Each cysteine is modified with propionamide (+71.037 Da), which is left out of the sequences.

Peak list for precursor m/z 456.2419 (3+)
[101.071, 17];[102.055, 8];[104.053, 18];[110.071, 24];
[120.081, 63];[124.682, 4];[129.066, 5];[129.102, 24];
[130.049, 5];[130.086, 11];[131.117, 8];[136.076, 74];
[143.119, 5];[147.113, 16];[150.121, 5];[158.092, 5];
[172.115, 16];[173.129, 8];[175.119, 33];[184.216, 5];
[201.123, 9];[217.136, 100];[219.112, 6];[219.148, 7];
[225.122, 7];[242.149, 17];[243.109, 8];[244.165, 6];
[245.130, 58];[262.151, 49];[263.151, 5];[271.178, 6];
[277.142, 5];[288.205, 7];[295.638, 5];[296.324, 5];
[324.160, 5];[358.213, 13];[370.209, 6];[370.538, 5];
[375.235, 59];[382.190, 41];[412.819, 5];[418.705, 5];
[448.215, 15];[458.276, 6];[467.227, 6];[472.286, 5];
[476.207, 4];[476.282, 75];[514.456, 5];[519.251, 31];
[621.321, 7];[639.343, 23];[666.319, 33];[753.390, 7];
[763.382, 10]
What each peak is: 101.071 immonium Q | 104.053 immonium M | 136.076 immonium Y | 158.092 y1-NH3+ | 173.129 SL-CO internal | 175.119 y1+ | 201.123 SL internal | 217.136 a2+ | 242.149 LQ internal | 243.109 QN internal | 245.130 b2+ | 271.178 y2-NH3+ | 288.205 y2+ | 358.213 b3+ | 370.209 LQQ internal | 375.235 y3+ | 458.276 y4-H2O+ | 476.282 y4+ | 639.343 y5+ | 753.390 y6+
Peptide: MILQQNYTSLR
Confidence: 99%
Modifications: none
Elemental formula: C59H99N17O18S
Monoisotopic mass: 1365.7075 Da
Precursor error: -2.6 ppm
Share of listed intensity explained: 54%
Cleavages seen: 8 of 10
From protein: Acyl-coenzyme A synthetase ACSM1, mitochondrial (ACSM1, Q9BEA2)
Residues: 323-333
Measured neutral mass: 1365.704 Da
Order not shown by the fragments: M1-I2

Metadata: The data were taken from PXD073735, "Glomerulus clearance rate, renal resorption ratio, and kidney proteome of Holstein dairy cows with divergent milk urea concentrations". The origin of the sample is Bos taurus. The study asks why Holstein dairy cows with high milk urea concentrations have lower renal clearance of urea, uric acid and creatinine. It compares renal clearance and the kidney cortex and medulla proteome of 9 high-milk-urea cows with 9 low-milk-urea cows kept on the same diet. The sample: strain: German Holstein; material: kidney cortex and medulla; medium: total mixed ration, 15% crude protein. Proteolytic enzyme: trypsin. Tandem mass spectra were obtained on Q Exactive HF.